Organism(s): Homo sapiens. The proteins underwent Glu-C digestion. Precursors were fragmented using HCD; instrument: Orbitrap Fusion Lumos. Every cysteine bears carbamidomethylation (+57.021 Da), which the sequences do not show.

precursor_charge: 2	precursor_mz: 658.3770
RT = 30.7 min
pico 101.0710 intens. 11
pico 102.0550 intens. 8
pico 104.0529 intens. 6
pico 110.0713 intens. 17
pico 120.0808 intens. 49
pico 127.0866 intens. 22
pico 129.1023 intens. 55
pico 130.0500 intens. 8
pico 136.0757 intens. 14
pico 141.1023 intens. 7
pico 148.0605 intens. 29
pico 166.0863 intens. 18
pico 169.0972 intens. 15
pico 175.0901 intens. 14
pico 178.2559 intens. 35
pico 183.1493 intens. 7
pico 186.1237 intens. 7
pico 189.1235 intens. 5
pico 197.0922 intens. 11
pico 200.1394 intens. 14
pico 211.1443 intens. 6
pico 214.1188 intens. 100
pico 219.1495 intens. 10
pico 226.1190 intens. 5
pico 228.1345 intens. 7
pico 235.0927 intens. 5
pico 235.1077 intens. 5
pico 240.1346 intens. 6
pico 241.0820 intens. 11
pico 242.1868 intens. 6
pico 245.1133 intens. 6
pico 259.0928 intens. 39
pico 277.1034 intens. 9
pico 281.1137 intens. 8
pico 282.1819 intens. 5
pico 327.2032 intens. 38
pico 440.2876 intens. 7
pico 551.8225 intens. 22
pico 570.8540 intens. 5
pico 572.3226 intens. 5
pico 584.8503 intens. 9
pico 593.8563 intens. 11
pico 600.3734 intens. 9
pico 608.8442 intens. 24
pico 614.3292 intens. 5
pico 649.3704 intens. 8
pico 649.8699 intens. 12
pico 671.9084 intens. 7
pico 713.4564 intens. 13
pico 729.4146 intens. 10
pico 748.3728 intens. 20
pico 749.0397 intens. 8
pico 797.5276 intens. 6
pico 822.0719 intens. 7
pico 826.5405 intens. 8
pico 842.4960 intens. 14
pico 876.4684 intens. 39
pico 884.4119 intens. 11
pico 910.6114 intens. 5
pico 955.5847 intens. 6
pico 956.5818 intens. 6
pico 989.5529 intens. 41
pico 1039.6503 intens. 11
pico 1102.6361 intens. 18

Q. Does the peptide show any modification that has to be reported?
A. Modifications to report: none.

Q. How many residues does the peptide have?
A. Length: 11 residues.

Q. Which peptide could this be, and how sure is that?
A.
1) VNILKKTLEEE [confident, 99%]

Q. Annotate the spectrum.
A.
mz,ion
214.1188,b2
989.5529,y8
259.0928,y2-H2O
876.4684,y7
327.2032,b3
148.0605,y1
608.8442,y10 2+
551.8225,y9 2+
748.3728,y6
1102.6361,y9
200.1394,internal NI-CO
649.8699,p-NH3 2+
197.0922,b2-NH3
1039.6503,b9
277.1034,y2
584.8503,b10 2+
649.3704,p-H2O 2+
102.0550,Imm-E
130.0500,y1-H2O
186.1237,a2
228.1345,internal NI
440.2876,b4
797.5276,b7
242.1868,internal LK
910.6114,b8

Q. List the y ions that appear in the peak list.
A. y1, y2, y6, y7, y8, y9 and y10.

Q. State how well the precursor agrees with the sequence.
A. Theory gives m/z 658.3770; the error is then 0.0 ppm.

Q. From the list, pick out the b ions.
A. b2, b3, b4, b7, b8, b9 and b10.